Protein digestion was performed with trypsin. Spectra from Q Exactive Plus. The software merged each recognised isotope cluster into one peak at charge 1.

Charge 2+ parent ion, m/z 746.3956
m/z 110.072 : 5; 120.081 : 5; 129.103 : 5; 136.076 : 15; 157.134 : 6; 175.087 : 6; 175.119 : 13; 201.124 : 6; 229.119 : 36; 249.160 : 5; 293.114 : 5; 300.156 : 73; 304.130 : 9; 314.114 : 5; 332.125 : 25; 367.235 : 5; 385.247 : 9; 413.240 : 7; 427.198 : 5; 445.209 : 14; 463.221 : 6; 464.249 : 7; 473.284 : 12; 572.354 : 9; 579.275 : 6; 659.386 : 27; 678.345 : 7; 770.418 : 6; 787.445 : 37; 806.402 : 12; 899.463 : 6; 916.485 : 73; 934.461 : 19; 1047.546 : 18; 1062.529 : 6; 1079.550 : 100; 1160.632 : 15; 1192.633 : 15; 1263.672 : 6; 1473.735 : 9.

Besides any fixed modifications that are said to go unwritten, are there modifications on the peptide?
No modifications to list.

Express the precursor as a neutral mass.
From (m/z − 1.00728) × 2 we get 1490.777 Da.

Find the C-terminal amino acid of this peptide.
R, arginine.

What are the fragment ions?
136.076 (Imm-Y), 175.119 (y1), 201.124 (a2), 229.119 (b2), 293.114 (int YE), 300.156 (b3), 385.247 (a4), 413.240 (b4), 463.221 (int DALY), 473.284 (y4), 572.354 (y5), 659.386 (y6), 770.418 (y7-NH3), 787.445 (y7), 899.463 (y8-NH3), 916.485 (y8), 1062.529 (y9-NH3), 1079.550 (y9), 1192.633 (y10), 1263.672 (y11)

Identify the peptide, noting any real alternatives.
LDALYEQSVNALR [high]

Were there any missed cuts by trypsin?
Count: 0.

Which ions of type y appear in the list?
y1, y4, y5, y6, y7, y8, y9, y10 and y11.

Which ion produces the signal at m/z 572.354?
m/z 572.354, ion y5, the last 5 residues (VNALR), charge 1+.